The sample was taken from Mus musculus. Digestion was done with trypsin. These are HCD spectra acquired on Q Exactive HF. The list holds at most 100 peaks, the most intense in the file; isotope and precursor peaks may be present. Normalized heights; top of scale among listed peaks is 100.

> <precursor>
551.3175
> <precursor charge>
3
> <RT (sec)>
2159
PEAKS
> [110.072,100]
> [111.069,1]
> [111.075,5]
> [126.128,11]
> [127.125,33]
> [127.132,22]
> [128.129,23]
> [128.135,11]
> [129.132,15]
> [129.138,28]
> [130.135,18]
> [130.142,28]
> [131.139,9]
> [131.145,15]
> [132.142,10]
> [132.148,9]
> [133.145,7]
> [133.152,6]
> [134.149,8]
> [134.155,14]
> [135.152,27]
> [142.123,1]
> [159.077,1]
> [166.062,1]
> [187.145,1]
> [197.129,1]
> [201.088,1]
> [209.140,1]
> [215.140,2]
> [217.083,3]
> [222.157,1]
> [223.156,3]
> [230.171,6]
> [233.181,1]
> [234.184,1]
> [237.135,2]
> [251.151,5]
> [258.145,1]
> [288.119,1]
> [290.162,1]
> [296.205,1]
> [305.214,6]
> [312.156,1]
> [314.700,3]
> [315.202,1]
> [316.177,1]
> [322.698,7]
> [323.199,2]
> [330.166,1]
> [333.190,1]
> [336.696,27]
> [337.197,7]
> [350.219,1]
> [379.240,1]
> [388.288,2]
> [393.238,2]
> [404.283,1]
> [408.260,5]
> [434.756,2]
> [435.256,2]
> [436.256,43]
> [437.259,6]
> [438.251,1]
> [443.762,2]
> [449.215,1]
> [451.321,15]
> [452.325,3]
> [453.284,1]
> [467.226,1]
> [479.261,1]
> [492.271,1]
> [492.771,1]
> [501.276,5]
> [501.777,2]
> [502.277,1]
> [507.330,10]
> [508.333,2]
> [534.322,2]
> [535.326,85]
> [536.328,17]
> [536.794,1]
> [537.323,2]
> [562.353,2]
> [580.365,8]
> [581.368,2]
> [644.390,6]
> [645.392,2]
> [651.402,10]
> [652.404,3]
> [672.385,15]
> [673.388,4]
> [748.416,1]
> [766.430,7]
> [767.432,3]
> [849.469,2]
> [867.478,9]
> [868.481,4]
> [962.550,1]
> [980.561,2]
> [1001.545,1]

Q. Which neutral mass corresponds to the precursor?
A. 1650.931 Da, the result of (m/z minus 1.00728) times 3.

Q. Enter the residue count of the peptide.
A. The peptide has 9 residues.

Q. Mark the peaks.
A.
H immonium: 110.072
H immonium isotope: 111.075
reporter: 126.128
reporter: 127.125
reporter: 127.132
reporter: 128.129
reporter: 128.135
reporter: 129.132
reporter: 129.138
reporter: 130.135
reporter: 130.142
reporter: 131.139
reporter: 131.145
reporter: 132.142
reporter: 132.148
reporter: 133.145
reporter: 133.152
reporter: 134.149
reporter: 134.155
reporter: 135.152
internal LT-CO: 187.145
internal LT-H2O: 197.129
internal AE: 201.088
internal VH-CO: 209.140
internal LT: 215.140
internal TD: 217.083
internal HL-CO: 223.156
internal VH: 237.135
internal HL: 251.151
internal TDA: 288.119
cleaved tag: 305.214
internal LTD-H2O: 312.156
internal LTD: 330.166
b3 2+: 336.696
b3 2+ isotope: 337.197
internal VHL: 350.219
b4 2+: 393.238
a1: 408.260
b5-H2O 2+: 434.756
b5-H2O 2+ isotope: 435.256
b1: 436.256
b1 isotope: 437.259
b5 2+: 443.762
y1: 451.321
y1 isotope: 452.325
internal HLTD: 467.226
b6-H2O 2+: 492.271
b6-H2O 2+ isotope: 492.771
b6 2+: 501.276
b6 2+ isotope: 501.777
b6 2+ 2nd isotope: 502.277
a2: 507.330
a2 isotope: 508.333
b2: 535.326
b2 isotope: 536.328
b7 2+: 536.794
y2-H2O: 562.353
y2: 580.365
y2 isotope: 581.368
a3: 644.390
a3 isotope: 645.392
y3: 651.402
y3 isotope: 652.404
b3: 672.385
b3 isotope: 673.388
y4-H2O: 748.416
y4: 766.430
y4 isotope: 767.432
y5-H2O: 849.469
y5: 867.478
y5 isotope: 868.481
y6-H2O: 962.550
y6: 980.561
b6: 1001.545

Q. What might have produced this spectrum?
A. (tmtpro)-MVHLTDAEK(tmtpro) [confident]

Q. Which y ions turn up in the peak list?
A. y1, y2, y3, y4, y5 and y6.

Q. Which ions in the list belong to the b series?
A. b1, b2, b3, b4, b5, b6 and b7.